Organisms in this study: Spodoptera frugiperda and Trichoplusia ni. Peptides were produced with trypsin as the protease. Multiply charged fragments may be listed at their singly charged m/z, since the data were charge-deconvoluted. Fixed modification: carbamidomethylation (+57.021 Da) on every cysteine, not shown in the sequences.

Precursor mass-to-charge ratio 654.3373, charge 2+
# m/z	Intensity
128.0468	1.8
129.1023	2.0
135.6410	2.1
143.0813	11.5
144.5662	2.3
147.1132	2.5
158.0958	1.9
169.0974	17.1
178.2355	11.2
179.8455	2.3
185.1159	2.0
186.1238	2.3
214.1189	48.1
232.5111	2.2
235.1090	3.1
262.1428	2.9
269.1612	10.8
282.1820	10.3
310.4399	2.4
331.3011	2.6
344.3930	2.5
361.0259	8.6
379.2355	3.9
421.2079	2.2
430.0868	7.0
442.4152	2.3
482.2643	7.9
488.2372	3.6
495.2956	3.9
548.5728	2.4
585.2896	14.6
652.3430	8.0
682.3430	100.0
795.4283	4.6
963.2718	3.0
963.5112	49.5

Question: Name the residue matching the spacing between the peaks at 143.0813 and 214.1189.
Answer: The spacing of 71.0376 matches alanine (A), whose residue mass is 71.0371.

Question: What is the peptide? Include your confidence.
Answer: AAAMPALPPPEDK (prob. 99%)

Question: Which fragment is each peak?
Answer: 682.3430 is y6; 963.5112 is y9; 214.1189 is b3; 169.0974 is internal PA; 585.2896 is y5; 143.0813 is b2; 282.1820 is internal PAL; 482.2643 is y9 2+; 795.4283 is y7; 379.2355 is internal PALP; 488.2372 is y4; 262.1428 is y2; 147.1132 is y1; 186.1238 is a3; 421.2079 is internal PPPE; 129.1023 is y1-H2O